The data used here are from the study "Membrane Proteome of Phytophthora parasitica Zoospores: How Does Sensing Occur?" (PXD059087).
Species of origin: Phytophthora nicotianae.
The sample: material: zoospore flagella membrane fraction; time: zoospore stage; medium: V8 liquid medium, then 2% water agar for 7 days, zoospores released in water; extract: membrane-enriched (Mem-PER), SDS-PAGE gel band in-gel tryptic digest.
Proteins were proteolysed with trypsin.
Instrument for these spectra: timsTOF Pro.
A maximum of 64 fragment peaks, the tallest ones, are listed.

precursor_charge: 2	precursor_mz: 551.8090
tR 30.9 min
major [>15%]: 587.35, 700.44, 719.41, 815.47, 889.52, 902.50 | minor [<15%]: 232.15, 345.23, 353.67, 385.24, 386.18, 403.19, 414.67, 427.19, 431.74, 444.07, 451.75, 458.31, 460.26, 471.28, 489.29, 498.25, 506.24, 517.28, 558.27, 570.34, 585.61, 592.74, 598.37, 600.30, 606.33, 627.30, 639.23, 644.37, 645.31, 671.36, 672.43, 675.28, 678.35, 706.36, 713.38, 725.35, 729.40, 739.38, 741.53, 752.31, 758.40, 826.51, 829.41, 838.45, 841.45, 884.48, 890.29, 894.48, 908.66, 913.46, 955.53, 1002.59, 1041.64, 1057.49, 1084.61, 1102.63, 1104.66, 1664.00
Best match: SLSDLELIGR - 99%
Mods: none | Precursor mass error: +0.4 ppm | Share of listed intensity explained: 55% | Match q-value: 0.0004 | From protein: Long-chain-fatty-acid--CoA ligase (AM587_10008701, W2IPW8) | Location: 213-222 | Protein's organism: Phytophthora nicotianae | Stretches of unproven order: S1-L2, I8-R10
Identified fragments:
| m/z | ion |
|---|---|
| 345.23 | y3 |
| 403.19 | b4 |
| 451.75 | y8 2+ |
| 458.31 | y4 |
| 498.25 | b5-H2O |
| 587.35 | y5 |
| 627.30 | b6-H2O |
| 645.31 | b6 |
| 700.44 | y6 |
| 758.40 | b7 |
| 815.47 | y7 |
| 884.48 | y8-H2O |
| 902.50 | y8 |